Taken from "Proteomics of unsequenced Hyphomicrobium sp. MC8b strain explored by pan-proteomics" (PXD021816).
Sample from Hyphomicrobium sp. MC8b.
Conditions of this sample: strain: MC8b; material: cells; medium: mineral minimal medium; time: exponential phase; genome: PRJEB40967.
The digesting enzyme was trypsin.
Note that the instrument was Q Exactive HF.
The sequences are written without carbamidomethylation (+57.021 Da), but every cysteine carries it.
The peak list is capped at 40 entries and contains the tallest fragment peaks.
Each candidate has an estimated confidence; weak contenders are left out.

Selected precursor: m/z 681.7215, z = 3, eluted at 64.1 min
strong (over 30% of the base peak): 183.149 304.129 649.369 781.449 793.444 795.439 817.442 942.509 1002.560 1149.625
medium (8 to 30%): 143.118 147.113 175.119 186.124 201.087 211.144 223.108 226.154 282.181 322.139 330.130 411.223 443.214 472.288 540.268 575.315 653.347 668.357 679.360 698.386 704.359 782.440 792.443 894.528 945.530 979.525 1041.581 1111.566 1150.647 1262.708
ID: KPLAEELLFGKLENGGTVK (confident)
Formula: C93H155N23O28; Cleavages seen: 10 of 18; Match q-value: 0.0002; Neutral mass: 2042.143 Da; Order taken from the database: K1-P2, L3-E6, N14-V18
What each peak is: 147.11 y1; 575.32 y6; 704.36 y7; 817.44 y8; 945.53 y9; 1002.56 y10; 1149.63 y11; 1262.71 y12; 226.15 b2; 668.36 b6; 781.45 b7; 894.53 b8; 1041.58 b9; 282.18 internal PLA; 330.13 internal AEE; 411.22 internal PLAE; 443.21 internal LAEE; 540.27 internal PLAEE; 653.35 internal PLAEEL